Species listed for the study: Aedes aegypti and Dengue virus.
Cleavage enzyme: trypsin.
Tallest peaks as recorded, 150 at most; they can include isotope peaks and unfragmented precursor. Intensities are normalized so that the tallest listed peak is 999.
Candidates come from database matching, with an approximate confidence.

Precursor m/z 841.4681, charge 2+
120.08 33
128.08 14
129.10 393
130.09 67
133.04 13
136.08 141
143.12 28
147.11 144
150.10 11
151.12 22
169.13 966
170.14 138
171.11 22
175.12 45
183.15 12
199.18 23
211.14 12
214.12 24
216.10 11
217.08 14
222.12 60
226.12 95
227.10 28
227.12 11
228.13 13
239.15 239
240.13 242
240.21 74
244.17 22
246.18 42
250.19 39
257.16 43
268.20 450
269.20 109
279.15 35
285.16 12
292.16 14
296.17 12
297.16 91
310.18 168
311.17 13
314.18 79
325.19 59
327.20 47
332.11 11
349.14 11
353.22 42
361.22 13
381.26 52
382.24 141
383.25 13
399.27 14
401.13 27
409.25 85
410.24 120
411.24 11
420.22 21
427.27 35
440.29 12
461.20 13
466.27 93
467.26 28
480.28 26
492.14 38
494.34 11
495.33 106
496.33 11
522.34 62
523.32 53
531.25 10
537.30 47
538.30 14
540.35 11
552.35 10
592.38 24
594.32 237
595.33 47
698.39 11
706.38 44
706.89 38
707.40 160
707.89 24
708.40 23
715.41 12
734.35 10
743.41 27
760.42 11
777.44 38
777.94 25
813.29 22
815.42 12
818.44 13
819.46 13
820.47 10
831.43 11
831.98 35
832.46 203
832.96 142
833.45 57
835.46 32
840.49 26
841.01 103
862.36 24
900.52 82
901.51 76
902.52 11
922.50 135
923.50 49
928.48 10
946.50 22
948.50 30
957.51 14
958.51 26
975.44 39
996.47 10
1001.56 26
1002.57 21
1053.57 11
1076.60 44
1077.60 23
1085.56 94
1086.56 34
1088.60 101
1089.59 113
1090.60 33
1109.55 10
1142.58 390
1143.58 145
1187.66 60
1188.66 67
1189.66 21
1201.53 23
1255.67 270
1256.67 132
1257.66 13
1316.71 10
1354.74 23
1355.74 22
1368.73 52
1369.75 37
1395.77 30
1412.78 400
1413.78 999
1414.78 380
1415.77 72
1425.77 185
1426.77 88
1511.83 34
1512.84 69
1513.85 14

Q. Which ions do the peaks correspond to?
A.
129.10,y1-H2O+
130.09,y1-NH3+
136.08,immonium Y
143.12,int(GI-CO)
147.11,y1+
171.11,int(GI)
216.10,int(SQ)
228.13,int(AGV)
239.15,b2-H2O+
240.13,b2-NH3+
257.16,b2+
285.16,int(GAGV)
292.16,y2-H2O+
296.17,b3-H2O+
297.16,b3-NH3+
310.18,y2+
314.18,b3+
399.27,a4+
409.25,b4-H2O+
410.24,b4-NH3+
411.24,b4-NH3+ 13C
427.27,b4+
466.27,y4+
522.34,b5-H2O+
523.32,b5-NH3+
537.30,y5+
538.30,y5+ 13C
540.35,b5+
594.32,y6+
595.33,y6+ 13C
743.41,b7-NH3+
777.44,y15++
777.94,y15++ 13C
818.44,y8-NH3+
832.46,precursor-H2O++
832.96,precursor-H2O++ 13C
835.46,y8+
922.50,y9+
923.50,y9+ 13C
957.51,b9-H2O+
1085.56,y10+
1086.56,y10+ 13C
1142.58,y11+
1143.58,y11+ 13C
1255.67,y12+
1256.67,y12+ 13C
1354.74,b14-H2O+
1355.74,b14-H2O+ 13C
1425.77,y14+
1426.77,y14+ 13C

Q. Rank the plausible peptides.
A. QKGILGYSQIGAGVYK - very high

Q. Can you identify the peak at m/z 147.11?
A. m/z 147.11 corresponds to y1+, i.e. the last residue (K), charge 1+.

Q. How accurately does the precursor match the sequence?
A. The theoretical value, m/z 841.4672, yields a relative error of +1.0 ppm.